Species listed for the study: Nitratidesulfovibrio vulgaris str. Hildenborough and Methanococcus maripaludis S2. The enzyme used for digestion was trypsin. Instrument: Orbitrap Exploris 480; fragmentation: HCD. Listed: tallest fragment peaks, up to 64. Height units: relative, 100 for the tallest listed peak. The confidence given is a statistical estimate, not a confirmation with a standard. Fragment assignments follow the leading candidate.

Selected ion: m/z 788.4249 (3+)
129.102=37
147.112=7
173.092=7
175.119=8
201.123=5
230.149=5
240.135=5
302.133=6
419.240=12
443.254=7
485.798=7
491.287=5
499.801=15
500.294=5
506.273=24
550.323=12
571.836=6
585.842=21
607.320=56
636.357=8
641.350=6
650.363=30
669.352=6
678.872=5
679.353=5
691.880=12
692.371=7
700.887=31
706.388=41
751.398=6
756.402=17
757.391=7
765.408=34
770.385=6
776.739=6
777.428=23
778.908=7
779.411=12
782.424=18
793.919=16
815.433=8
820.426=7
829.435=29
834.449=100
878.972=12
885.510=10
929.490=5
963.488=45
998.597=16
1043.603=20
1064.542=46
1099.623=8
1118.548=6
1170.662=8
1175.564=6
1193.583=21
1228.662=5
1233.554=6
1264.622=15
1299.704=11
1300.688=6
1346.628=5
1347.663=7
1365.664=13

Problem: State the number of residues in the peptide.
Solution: 21 residues long.

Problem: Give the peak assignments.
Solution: y1 +R 175.119, y3 +PF 419.240, y4 +S 506.273, y5 +T 607.320, y6 +V 706.388, y7 +A 777.428, y8 +G 834.449, y9 +E 963.488, y10 +T 1064.542, y11 +E 1193.583, y12 +A 1264.622, y13 +T 1365.664, b7 885.510, b7^2 443.254, b8 +I 998.597, b8^2 499.801, b9^2 +T 550.323, b10 +A 1170.662, b10^2 585.842, b11 +E 1299.704, b11^2 650.363, b12^2 +T 700.887, b13^2 +E 765.408, b14^2 +G 793.919, b15^2 +A 829.435, b16^2 +V 878.972, b17^2 +T 929.490, y11-H2O 1175.564, y13-H2O 1347.663, b2-H2O 240.135, b8-NH3^2 491.287, b11-H2O^2 641.350, b12-H2O^2 691.880, b12-NH3^2 692.371, b13-H2O^2 756.402, b15-H2O^2 820.426, a2 230.149, prec-H2O^3 782.424, internal-TA 173.092, internal-VT 201.123, internal-TAE 302.133

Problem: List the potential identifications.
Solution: KEEKKEIITAETEGAVTSPFR
Probability: 0.99